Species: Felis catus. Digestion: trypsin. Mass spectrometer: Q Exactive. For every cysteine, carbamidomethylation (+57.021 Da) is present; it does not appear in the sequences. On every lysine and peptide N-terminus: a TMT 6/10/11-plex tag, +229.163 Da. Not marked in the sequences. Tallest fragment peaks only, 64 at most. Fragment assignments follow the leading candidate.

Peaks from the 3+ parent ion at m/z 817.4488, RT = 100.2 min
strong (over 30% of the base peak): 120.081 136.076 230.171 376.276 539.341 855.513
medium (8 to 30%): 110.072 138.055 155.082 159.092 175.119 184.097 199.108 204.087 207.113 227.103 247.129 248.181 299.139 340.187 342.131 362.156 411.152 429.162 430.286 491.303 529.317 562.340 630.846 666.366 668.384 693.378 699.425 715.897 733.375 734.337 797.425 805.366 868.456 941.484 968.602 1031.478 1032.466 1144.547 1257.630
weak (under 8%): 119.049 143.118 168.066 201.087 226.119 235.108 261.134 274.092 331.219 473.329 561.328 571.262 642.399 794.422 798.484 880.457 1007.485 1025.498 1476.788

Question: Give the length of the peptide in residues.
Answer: Residue count: 19.

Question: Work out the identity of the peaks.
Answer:
376.276  y1
491.303  y2
562.340  y3
693.378  y4
794.422  y5
941.484  y6
529.317  b3
642.399  b4
699.425  b5
798.484  b6
855.513  b7
968.602  b8
331.219  a1
430.286  a2
340.187  internal IPE
342.131  internal PED
429.162  internal PEDS
120.081  immonium F
230.171  whole tag

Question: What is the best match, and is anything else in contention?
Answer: EVALGVGIPEDSIFTMADK
How sure: firm, 99%
Competing matches: none in contention

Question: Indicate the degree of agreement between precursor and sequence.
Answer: We calculate m/z 817.4466, so the error is +2.7 ppm.

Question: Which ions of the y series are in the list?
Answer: y1, y2, y3, y4, y5 and y6.

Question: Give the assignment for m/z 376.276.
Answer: Ion: y1. m/z: 376.276. Corresponds to the last residue (K), charge 1+.